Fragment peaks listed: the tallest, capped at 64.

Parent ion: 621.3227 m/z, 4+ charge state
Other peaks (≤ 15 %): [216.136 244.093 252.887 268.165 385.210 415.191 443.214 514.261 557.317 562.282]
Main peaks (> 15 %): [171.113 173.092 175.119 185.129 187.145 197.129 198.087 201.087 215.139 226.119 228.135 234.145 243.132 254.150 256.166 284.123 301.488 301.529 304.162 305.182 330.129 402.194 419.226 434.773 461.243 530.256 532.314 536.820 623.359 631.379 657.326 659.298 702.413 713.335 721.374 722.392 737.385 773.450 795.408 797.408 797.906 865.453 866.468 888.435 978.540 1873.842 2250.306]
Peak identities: b2 185.13 | y2-H2O 216.14 | y2 234.15 | internal GAD 244.09 | b3 256.17 | y3 305.18 | internal AEE 330.13 | b4 385.21 | y4-NH3 402.19 | y4 419.23 | internal LAEE 443.21 | y5 532.31 | y6 631.38 | y7 702.41 | y8 773.45
Leading candidate: ALAEELTTLVHGADQC[Carbamidomethyl]AAVINASK
Assignment confidence: fairly confident
Elemental formula: C105H176N30O37S
Theoretical neutral mass: 2481.2533 Da
Protein: Tyrosine--tRNA ligase (tyrS, A0ABY6I6N4)
Protein positions: 298-321
Species: Streptomyces peucetius

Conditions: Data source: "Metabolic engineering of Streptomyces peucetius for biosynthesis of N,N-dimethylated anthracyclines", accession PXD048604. Taxon: Streptomyces peucetius subsp. caesius. Cleavage enzyme: trypsin. The mass spectrometer used was Q Exactive HF, with HCD as the fragmentation method.